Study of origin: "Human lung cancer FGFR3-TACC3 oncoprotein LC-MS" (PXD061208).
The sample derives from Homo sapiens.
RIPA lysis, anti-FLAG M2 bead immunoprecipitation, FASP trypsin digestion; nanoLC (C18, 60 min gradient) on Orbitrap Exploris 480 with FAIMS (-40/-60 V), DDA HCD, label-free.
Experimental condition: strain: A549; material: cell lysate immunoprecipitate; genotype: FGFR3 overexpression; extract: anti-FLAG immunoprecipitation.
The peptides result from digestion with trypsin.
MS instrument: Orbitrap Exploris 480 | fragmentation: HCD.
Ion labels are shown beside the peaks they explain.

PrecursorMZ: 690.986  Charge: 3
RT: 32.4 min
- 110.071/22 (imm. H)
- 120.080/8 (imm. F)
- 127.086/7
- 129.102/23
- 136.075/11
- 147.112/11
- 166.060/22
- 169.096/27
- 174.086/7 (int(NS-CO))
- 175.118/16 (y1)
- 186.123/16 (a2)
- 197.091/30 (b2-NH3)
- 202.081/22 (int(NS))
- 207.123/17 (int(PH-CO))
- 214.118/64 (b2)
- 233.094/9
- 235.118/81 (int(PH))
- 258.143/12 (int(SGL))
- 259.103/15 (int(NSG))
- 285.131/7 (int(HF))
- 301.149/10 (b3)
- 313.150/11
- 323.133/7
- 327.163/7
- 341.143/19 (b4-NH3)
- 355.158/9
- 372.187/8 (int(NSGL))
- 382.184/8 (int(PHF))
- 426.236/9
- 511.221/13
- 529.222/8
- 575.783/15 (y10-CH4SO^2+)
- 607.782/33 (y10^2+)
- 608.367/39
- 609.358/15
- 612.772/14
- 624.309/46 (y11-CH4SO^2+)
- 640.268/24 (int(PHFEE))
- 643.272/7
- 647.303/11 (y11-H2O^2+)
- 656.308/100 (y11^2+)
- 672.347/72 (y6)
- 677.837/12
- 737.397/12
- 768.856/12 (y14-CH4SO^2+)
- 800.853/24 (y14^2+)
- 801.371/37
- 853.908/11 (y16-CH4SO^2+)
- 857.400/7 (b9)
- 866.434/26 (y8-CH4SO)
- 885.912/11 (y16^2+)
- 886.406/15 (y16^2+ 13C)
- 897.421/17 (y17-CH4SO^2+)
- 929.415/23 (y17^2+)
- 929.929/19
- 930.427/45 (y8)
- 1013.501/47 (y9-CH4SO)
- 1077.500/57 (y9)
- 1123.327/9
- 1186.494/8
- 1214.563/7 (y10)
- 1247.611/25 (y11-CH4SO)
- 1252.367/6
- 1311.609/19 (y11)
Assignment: VNSGLSSDPHFEEPGPM(+15.99)VR 0.99
Modified residues: oxidation on M17; Bond coverage: 9 of 18; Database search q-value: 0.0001; Species: Homo sapiens; Measured neutral mass: 2069.936 Da